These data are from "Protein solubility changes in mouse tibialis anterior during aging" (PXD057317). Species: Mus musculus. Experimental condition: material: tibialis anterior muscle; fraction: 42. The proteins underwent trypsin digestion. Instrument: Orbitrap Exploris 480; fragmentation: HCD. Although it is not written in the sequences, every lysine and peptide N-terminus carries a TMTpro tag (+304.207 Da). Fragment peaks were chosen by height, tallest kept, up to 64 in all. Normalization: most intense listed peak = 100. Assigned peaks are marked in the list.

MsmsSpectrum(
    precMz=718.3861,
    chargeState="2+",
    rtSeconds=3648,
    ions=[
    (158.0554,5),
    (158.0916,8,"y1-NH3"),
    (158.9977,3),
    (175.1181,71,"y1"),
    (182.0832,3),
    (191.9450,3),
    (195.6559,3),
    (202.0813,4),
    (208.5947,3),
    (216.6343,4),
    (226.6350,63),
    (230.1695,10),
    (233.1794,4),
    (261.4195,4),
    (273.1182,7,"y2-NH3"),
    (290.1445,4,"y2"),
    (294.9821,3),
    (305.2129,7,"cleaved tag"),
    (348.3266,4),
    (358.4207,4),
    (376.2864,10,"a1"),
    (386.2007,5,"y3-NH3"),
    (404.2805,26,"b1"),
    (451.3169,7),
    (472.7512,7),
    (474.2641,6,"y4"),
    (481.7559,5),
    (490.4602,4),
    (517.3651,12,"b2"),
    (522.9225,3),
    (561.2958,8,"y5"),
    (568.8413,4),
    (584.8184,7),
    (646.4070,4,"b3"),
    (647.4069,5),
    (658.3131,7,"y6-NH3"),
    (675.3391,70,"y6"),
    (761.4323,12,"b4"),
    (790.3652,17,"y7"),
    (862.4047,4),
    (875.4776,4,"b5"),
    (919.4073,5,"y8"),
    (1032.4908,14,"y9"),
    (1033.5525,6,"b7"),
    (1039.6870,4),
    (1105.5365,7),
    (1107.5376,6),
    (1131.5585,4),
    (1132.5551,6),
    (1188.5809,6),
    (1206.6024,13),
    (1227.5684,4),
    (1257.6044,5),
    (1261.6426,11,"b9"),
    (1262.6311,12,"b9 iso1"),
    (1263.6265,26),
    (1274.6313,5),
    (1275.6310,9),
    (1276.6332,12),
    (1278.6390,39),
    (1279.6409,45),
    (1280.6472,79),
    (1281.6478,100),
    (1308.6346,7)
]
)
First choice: VLEDNSALDR
Confidence: confident, 99%
Mods: only the fixed ones | Chemical formula: C54[13C]7H103N15[15N]2O22 | Precursor error: -4.4 ppm | Bonds covered: 9 of 9 | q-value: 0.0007